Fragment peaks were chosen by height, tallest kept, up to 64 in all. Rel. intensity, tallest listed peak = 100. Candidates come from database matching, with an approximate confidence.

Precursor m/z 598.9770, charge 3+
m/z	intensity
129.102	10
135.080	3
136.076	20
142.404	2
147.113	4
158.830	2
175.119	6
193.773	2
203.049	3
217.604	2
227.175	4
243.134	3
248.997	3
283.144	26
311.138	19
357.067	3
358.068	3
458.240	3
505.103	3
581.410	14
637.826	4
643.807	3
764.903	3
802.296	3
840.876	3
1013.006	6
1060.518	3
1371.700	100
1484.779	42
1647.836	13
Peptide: FYLPEED[Carbamidomethyl]RWITLR
Certainty: 15%
Other contenders: FYLPE[Carbamidomethyl]EDRWITLR (confidence 10%); FYLPEE[Carbamidomethyl]DRWITLR (confidence 10%)
Precursor neutral mass: 1793.909 Da
Peaks accounted for under the best match: y1 +R 175.119 | y9++ 637.826 | y10 +P 1371.700 | y11 +L 1484.779 | y12 +Y 1647.836 | b2 +FY 311.138 | a2 283.144 | Imm-Y 136.076

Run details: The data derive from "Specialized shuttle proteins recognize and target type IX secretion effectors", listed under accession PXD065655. The sample analysed here came from Flavobacterium johnsoniae. enzyme=trypsin. The instrument was Q Exactive Plus. Note that fragments of known charge are reported as if singly charged.